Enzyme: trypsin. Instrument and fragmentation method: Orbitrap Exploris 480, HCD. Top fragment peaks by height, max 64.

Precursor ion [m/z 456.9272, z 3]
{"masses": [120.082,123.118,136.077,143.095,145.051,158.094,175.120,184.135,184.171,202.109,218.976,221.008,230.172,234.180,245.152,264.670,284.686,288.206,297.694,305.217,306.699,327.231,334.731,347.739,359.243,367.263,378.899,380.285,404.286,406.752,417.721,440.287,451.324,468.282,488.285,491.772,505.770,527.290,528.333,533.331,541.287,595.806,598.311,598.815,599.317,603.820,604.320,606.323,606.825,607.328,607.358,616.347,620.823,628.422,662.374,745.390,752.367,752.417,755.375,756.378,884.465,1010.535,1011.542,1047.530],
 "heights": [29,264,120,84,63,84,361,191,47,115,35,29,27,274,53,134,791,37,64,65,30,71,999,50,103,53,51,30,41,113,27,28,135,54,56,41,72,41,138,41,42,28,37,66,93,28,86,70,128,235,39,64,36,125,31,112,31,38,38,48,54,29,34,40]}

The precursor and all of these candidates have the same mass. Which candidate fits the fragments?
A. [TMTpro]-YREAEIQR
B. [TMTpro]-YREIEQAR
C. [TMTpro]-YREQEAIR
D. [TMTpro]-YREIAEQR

C, that is, [TMTpro]-YREQEAIR. For the b and y ions, the match counts are 4 for A, 4 for B, 10 for C and 4 for D.

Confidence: secure
Peaks accounted for:
136.077 → Imm-Y
158.094 → y1-NH3
175.120 → y1
288.206 → y2
305.217 → whole tag
359.243 → y3
440.287 → a1
468.282 → b1
488.285 → y4
505.770 → b5++
541.287 → b6++
599.317 → y5-NH3
607.358 → b2-NH3
616.347 → y5
745.390 → y6
884.465 → y7-NH3
1010.535 → b5
1011.542 → b5 isotope